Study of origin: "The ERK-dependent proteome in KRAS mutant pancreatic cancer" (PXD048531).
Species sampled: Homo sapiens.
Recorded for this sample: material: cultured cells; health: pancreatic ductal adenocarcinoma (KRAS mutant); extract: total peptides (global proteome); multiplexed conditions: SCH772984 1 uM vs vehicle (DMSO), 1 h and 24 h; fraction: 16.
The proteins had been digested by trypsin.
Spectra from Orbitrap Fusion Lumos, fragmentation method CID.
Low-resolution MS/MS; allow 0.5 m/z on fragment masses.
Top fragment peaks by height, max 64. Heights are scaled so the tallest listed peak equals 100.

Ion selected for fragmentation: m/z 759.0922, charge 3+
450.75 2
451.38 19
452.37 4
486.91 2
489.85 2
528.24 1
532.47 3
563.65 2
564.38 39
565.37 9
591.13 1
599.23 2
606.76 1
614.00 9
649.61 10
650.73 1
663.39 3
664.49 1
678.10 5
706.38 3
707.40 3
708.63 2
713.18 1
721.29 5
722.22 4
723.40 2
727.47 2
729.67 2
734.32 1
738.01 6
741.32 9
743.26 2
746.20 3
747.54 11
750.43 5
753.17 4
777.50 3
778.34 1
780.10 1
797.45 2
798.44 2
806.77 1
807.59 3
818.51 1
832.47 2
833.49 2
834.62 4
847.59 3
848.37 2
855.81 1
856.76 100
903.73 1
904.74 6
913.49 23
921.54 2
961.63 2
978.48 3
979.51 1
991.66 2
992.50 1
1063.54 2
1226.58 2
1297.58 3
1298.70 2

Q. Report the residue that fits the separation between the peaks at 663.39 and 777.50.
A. A residue mass of 114.04, that of asparagine (N), matches the observed gap of 114.11.

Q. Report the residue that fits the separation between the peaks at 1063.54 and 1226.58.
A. They sit 163.04 apart, and that matches tyrosine (Y) (residue mass 163.06).

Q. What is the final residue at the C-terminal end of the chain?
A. Residue: lysine (K).

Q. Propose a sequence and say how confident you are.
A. [+304.2071]-TLVDVC[+57.0215]AYAGSGNVLK[+304.2071]
Confidence: confident

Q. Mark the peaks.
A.
  451.38 y1+
  564.38 y2+
  663.39 y3+
  777.50 y4+
  834.62 y5+
  978.48 y7+
  1063.54 b7+
  1226.58 b8+
  614.00 b8++
  1297.58 b9+
  649.61 b9++
  678.10 b10++
  721.29 b11++
  856.76 b14++
  961.63 y7-NH3+
  847.59 b14-H2O++
  741.32 b12-H2O++ or b12-NH3++
  753.17 parent-H2O+++
  452.37 y1+ M+1
  565.37 y2+ M+1
  664.49 y3+ M+1
  778.34 y4+ M+1
  979.51 y7+ M+1
  1298.70 b9+ M+1

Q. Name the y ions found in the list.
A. y1, y2, y3, y4, y5 and y7.

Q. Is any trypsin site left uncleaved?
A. Zero.

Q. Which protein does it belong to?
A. 26S proteasome non-ATPase regulatory subunit 2 (PSMD2, Q13200), residues 593 to 608.